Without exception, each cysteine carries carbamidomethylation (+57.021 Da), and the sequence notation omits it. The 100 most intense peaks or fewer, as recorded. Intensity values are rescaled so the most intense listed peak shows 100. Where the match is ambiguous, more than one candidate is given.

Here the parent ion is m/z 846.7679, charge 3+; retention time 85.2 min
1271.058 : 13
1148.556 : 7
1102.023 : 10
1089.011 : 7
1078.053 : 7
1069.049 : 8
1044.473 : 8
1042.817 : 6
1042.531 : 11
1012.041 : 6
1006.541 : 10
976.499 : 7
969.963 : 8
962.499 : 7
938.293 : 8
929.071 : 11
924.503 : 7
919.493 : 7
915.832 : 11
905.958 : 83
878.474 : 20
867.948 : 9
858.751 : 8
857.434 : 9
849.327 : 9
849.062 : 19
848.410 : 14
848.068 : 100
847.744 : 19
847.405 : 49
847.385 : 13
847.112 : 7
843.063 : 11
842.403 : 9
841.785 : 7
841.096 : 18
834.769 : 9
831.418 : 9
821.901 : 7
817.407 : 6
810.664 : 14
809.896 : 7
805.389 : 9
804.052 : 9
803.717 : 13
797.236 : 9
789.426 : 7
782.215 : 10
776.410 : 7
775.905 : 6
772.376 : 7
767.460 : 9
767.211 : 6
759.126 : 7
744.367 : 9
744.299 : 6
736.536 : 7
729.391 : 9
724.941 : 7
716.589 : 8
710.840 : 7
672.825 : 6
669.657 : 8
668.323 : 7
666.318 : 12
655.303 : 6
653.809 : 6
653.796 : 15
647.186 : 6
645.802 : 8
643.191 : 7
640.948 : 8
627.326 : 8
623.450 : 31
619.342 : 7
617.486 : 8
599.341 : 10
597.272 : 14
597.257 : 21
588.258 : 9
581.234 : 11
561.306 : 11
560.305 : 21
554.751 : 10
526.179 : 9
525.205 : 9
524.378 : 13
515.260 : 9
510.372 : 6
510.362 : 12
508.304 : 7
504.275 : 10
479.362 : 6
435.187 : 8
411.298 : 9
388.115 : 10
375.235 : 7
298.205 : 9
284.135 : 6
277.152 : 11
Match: LPDNEVHWDSIIIQASTMIISR
Assignment confidence: fairly confident, 90%
Mods: none; Formula: C112H180N30O35S; Calculated mass: 2537.2948 Da; Precursor mass error: -5.1 ppm; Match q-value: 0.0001; From protein: Trafficking protein particle complex subunit 11 (TRAPPC11, Q7Z392); Taxon: Homo sapiens
Labelled peaks: 375.235 is y3 | 560.305 is y10++ | 588.258 is b10-H2O++ | 597.272 is b10++ | 653.809 is b11++ | 668.323 is b6 | 789.426 is y7-H2O | 805.389 is b7 | 821.901 is b14-H2O++ | 841.096 is prec-NH3+++ | 857.434 is b15-H2O++ | 878.474 is y8 | 1006.541 is y9

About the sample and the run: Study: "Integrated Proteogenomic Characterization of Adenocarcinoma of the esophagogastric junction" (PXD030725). The sample was prepared from Homo sapiens. Digestion enzyme: trypsin. These spectra were measured on autoflex.